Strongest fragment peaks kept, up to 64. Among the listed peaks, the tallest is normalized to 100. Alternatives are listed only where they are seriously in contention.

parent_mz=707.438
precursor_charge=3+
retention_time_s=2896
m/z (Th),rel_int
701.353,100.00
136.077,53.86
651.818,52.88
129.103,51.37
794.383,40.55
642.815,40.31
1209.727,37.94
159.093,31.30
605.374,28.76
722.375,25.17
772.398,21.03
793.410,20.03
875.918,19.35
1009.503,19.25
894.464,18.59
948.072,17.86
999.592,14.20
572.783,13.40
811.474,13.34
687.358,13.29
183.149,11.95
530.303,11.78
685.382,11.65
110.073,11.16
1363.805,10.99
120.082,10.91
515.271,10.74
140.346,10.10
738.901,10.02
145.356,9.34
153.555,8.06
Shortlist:
1. KVSAIADILPILEKVVQAGR, 90%
Formula: C96H170N26O27 | Share of listed intensity explained: 17% | Cleavages seen: 6 of 19 | Protein match: Chaperonin GroEL (groEL, A0A8S0XW11) | Taxon: Acididesulfobacillus acetoxydans | Stretches of unproven order: K1-I5, A6-D7, P10-I11, L12-E13, K14-V15, V16-R20
Ion assignments: y5 = 530.303 | y11 2+ = 605.374 | b7 = 685.382 | y15 2+ = 811.474 | y9 = 999.592 | y11 = 1209.727 | b13 = 1363.805

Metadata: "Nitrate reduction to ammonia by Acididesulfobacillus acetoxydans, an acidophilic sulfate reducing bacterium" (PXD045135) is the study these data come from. Material from Acididesulfobacillus acetoxydans was analysed. The sample: strain: DSM 29876; material: cells; medium: anoxic basal medium with glycerol and yeast extract; time: mid-exponential phase; treatment: nitrate as electron acceptor (20 mM nitrate). The protein sample was treated with trypsin for digestion. Acquisition: HCD on Orbitrap Exploris 480.